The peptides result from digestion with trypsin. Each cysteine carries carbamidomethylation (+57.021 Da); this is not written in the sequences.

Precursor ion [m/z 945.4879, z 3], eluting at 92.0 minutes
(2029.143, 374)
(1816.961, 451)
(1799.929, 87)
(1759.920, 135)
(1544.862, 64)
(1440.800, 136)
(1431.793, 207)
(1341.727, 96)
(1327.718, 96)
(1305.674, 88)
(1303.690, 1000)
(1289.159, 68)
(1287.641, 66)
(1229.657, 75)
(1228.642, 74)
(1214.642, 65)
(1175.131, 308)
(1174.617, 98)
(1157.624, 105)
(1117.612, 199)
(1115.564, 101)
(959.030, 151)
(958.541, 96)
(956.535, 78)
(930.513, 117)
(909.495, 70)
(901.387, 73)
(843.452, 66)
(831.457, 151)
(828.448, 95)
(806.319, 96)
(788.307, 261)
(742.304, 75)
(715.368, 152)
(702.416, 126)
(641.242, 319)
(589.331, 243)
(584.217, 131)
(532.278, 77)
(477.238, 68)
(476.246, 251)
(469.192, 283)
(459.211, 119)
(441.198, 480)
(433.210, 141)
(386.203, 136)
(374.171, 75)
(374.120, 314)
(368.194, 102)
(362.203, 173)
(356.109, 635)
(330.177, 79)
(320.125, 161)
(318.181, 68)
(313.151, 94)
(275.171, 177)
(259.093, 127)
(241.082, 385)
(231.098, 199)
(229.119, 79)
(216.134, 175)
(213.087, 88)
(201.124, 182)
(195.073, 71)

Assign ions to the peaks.
- 201.124: internal-SL
- 216.134: internal-SK
- 229.119: internal-DI
- 231.098: a2
- 241.082: b2-18
- 259.093: b2
- 275.171: y2
- 318.181: internal-GFL
- 320.125: internal-DGF
- 330.177: internal-NSK
- 356.109: b3-18
- 362.203: y3
- 374.120: b3
- 374.171: internal-PEF
- 433.210: internal-IDGF
- 469.192: b4-18
- 476.246: y4
- 584.217: b5-18
- 589.331: y5
- 641.242: b6-18
- 702.416: y6
- 715.368: internal-PEFVEI
- 788.307: b7-18
- 806.319: b7
- 831.457: y7
- 843.452: y15-17^2
- 901.387: b8-18
- 930.513: y8
- 958.541: y18^2
- 1174.617: y22^2
- 1303.690: y11
- 1431.793: y12
- 1544.862: y13
- 1816.961: y17
- 2029.143: y19

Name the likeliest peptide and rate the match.
  EEDIDGFLVGGASLKPEFVEIINSKQ 0.99

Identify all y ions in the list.
y2, y3, y4, y5, y6, y7, y8, y11, y12, y13, y17, y18, y19 and y22.

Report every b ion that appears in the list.
b2, b3 and b7.